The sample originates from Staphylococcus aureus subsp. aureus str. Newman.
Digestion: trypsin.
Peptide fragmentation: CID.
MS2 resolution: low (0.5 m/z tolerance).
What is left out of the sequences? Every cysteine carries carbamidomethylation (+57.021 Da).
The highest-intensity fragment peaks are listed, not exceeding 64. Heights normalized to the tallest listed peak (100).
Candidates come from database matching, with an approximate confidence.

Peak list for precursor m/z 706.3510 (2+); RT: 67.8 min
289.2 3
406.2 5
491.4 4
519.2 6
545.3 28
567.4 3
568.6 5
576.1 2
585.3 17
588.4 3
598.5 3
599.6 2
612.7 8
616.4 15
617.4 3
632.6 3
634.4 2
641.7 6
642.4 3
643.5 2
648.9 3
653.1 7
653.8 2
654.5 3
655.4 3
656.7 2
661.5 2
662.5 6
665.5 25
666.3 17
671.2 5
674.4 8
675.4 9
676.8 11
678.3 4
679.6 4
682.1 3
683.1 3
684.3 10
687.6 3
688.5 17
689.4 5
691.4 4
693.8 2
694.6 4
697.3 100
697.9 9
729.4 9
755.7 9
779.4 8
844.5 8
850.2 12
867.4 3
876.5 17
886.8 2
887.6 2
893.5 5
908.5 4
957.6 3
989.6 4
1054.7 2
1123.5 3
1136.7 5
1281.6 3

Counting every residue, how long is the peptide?
12 amino acid residues.

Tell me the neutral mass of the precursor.
With 1.00728 as the proton mass, (m/z − 1.00728) × 2 = 1410.687 Da.

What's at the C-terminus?
Lysine, K.

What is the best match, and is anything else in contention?
QM(ox)FIM(ox)LAPTAEK - near certain, 99%

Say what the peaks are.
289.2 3 none
406.2 5 b3-NH3
491.4 4 none
519.2 6 b4-NH3
545.3 28 y5
567.4 3 none
568.6 5 none
576.1 2 none
585.3 17 none
588.4 3 none
598.5 3 none
599.6 2 none
612.7 8 none
616.4 15 y6
617.4 3 y6 13C
632.6 3 none
634.4 2 none
641.7 6 none
642.4 3 none
643.5 2 none
648.9 3 none
653.1 7 none
653.8 2 none
654.5 3 none
655.4 3 none
656.7 2 none
661.5 2 none
662.5 6 none
665.5 25 b5-H2O
666.3 17 none
671.2 5 none
674.4 8 none
675.4 9 none
676.8 11 none
678.3 4 none
679.6 4 none
682.1 3 none
683.1 3 none
684.3 10 none
687.6 3 none
688.5 17 none
689.4 5 none
691.4 4 none
693.8 2 none
694.6 4 none
697.3 100 precursor-H2O++
697.9 9 none
729.4 9 y7
755.7 9 none
779.4 8 b6-NH3
844.5 8 none
850.2 12 b7-NH3
867.4 3 b7
876.5 17 y8
886.8 2 none
887.6 2 none
893.5 5 none
908.5 4 none
957.6 3 none
989.6 4 y9
1054.7 2 none
1123.5 3 none
1136.7 5 none
1281.6 3 none

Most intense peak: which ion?
The m/z 697.3 peak is precursor-H2O++, meaning the whole peptide after loss of water.

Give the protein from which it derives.
Translation initiation factor IF-3 (infC, A6QHL4), residues 164 to 175.

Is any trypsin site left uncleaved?
No missed sites.